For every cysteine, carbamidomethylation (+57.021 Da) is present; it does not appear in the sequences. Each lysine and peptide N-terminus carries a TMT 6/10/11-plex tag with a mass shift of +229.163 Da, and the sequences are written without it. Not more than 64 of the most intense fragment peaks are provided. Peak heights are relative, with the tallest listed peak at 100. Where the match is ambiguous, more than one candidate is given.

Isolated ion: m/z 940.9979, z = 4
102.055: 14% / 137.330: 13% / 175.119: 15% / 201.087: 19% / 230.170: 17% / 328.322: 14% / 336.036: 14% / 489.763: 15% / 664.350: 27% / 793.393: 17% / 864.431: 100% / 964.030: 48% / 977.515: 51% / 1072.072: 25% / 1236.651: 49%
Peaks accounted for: 175.119 = y1+ +R, 664.350 = b4+, 793.393 = b5+ +E, 864.431 = b6+ +A, 977.515 = b7+ +I, 201.087 = internal EA, 102.055 = imm E, 230.170 = tag ion
Top candidate: TAFDEAIAELDTLSEESYKDSTLIMQLLR 60%

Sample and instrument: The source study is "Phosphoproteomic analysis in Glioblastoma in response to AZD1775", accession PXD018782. Organism: Homo sapiens. The sample was digested using trypsin. The data were collected using HCD fragmentation.